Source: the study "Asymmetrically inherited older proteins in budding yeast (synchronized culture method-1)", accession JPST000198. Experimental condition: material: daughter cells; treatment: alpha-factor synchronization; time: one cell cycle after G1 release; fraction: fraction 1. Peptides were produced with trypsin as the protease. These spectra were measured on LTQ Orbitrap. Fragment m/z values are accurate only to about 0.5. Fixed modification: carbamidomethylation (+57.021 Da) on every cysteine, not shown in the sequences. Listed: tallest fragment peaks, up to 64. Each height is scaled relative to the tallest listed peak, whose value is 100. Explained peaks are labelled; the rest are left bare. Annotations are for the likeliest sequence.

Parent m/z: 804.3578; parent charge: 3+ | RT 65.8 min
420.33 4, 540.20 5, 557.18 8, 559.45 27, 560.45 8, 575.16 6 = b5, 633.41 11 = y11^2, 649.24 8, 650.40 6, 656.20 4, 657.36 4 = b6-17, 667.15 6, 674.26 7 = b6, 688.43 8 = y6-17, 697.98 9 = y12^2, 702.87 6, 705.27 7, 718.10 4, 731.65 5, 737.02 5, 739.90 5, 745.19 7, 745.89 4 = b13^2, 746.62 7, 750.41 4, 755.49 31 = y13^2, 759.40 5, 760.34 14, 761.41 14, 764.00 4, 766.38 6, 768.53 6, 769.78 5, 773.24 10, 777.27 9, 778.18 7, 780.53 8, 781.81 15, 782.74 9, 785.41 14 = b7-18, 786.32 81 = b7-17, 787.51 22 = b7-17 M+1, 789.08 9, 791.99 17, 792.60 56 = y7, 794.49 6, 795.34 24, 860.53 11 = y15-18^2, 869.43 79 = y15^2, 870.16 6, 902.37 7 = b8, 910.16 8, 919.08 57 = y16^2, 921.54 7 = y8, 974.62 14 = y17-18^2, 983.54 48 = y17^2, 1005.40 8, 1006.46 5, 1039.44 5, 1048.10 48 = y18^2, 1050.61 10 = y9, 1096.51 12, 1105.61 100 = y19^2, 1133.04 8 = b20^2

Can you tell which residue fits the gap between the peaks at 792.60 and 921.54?
Difference 128.94, in line with glutamate (E) (residue mass 129.04).

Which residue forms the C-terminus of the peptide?
Lysine, K.

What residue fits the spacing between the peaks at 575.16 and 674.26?
Taking the difference yields 99.10, in agreement with valine (V), residue mass 99.07.

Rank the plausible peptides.
SNDEEVEVDESKEESTNTIEK, near certain

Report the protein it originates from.
Probable DNA-binding protein SNT1 (SNT1, P25357), residues 747 to 767.

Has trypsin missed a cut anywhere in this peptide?
Missed cleavages: 1; C-terminal to K12.

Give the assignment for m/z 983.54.
That's y17^2 at m/z 983.54, in other words the last 17 residues (EVEVDESKEESTNTIEK), charge 2+.

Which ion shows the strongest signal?
The peak at m/z 1105.61 is assigned to y19^2, which represents the last 19 residues (DEEVEVDESKEESTNTIEK), charge 2+.